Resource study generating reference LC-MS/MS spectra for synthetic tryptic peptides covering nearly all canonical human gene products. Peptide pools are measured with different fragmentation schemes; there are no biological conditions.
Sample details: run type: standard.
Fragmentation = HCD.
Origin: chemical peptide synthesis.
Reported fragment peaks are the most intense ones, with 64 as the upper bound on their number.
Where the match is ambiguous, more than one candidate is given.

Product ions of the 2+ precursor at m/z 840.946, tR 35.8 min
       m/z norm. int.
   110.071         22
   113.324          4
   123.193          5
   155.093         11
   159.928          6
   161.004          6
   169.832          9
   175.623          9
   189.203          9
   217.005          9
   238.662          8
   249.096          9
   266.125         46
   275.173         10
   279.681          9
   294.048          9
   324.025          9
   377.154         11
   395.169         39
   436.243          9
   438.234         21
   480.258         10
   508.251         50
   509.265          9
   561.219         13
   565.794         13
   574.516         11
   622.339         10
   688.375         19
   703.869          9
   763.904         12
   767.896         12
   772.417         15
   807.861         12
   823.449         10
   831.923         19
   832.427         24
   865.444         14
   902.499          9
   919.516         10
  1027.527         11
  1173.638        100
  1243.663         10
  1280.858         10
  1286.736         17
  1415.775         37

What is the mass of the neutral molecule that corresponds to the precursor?
1679.877 Da, from (m/z − 1.00728) × 2.

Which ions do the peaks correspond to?
275.173 → y2 +QK
438.234 → y3 +Y
688.375 → y5 +HI
1173.638 → y9
1286.736 → y10 +I
1415.775 → y11 +E
772.417 → y12²⁺ +Q
266.125 → b2 +HQ
395.169 → b3 +E
508.251 → b4 +I
865.444 → b7 +PFI
565.794 → b9²⁺ +QH
1243.663 → b10 +I
622.339 → b10²⁺
703.869 → b11²⁺ +Y
767.896 → b12²⁺ +Q
763.904 → y12-NH3²⁺
249.096 → b2-NH3
377.154 → b3-H2O
480.258 → a4
832.427 → prec-NH3²⁺
110.071 → imm(H)

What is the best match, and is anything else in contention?
#1 HQEIPFIQHIYQK (99%)

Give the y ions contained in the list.
y2, y3, y5, y9, y10, y11 and y12.

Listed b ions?
b2, b3, b4, b7, b9, b10, b11 and b12.